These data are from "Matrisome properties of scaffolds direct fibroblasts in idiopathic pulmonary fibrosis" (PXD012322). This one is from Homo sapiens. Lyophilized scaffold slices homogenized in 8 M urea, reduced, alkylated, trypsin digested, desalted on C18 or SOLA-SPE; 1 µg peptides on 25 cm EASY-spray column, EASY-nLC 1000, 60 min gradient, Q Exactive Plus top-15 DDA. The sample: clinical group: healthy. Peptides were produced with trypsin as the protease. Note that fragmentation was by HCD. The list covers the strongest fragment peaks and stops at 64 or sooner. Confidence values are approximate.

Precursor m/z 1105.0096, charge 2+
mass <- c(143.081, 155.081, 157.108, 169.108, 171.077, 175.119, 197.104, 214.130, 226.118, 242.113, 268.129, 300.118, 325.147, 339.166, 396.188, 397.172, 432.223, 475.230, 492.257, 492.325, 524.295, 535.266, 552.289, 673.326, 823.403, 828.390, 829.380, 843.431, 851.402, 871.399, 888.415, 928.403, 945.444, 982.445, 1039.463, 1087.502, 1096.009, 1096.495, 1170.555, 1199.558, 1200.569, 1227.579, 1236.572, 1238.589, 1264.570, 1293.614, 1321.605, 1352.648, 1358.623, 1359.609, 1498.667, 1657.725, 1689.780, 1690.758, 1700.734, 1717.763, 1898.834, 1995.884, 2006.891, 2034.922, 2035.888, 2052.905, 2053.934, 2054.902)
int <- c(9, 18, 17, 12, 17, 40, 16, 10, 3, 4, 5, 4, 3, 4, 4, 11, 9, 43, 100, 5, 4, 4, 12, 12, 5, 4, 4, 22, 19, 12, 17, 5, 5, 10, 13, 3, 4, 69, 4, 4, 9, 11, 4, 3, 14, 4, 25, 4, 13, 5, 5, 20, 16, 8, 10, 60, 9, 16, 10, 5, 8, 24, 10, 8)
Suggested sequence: RGPP[+15.9949]GAP[+15.9949]GEMGPQGPP[+15.9949]GEP[+15.9949]GFR [moderate]
Peak assignments: P[+15.9949]G-CO internal = 143.08; GP internal = 155.08; y1-H2O = 157.11; P[+15.9949]G internal = 171.08; y1 = 175.12; b2-NH3 = 197.10; b2 = 214.13; PQ internal = 226.12; P[+15.9949]GA internal = 242.11; GPP[+15.9949] internal = 268.13; P[+15.9949]GE internal = 300.12; PP[+15.9949]GA internal = 339.17; QGPP[+15.9949] internal = 396.19; PP[+15.9949]GE internal = 397.17; y4-NH3 = 475.23; y4 = 492.26; a6 = 524.30; b6-NH3 = 535.27; b6 = 552.29; a9 = 823.40; y16²⁺ = 829.38; b9 = 851.40; y8-NH3 = 871.40; y8 = 888.42; y9 = 945.44; b10 = 982.45; b11 = 1039.46; p-H2O²⁺ = 1096.01; p-NH3²⁺ = 1096.50; y11 = 1170.56; y12 = 1227.58; b13 = 1264.57; b14 = 1321.61; y13 = 1358.62; y16 = 1657.73; b18-NH3 = 1700.73; b18 = 1717.76; y19 = 1898.83; y20 = 1995.88; b21 = 2034.92; y21-NH3 = 2035.89; y21 = 2052.91